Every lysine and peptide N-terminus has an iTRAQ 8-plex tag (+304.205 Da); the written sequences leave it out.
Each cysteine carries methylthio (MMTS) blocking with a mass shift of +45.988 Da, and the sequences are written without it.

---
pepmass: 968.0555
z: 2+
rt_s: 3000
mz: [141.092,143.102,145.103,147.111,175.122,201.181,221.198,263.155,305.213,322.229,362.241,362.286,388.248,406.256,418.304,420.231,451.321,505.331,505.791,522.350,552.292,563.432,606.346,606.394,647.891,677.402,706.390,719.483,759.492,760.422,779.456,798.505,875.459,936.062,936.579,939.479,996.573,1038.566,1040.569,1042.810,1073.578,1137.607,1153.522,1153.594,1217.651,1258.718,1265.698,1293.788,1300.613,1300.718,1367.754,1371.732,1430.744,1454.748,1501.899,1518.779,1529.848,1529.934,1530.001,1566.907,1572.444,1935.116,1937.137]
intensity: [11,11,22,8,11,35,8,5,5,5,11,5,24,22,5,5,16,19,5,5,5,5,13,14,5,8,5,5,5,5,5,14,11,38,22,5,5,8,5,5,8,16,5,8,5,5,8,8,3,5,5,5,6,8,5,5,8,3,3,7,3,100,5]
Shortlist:
  TVTAM[Oxidation]DVVYALK, probability 0.99
Modified residues: oxidation on M5; Theoretical neutral mass: 1934.1008 Da; Precursor mass error: -2.3 ppm; Matched intensity: 39%; Backbone bonds with an ion: 7 of 11; Taxon: Homo sapiens
Assigned peaks:
y1	451.32
y4	798.51
y8	1258.72
y11	1529.85
b1	406.26
b2	505.33
b4	677.40
b6	939.48
b8	1137.61
b10	1371.73
precursor-CH4SO^2	936.06
precursor	1935.12
cleaved tag	305.21

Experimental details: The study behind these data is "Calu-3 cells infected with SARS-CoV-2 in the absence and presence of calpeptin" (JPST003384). The material is from Homo sapiens. Recorded for this sample: strain: Calu-3; material: cells. Digestion protease: trypsin. Tandem mass spectra were obtained on TripleTOF 5600.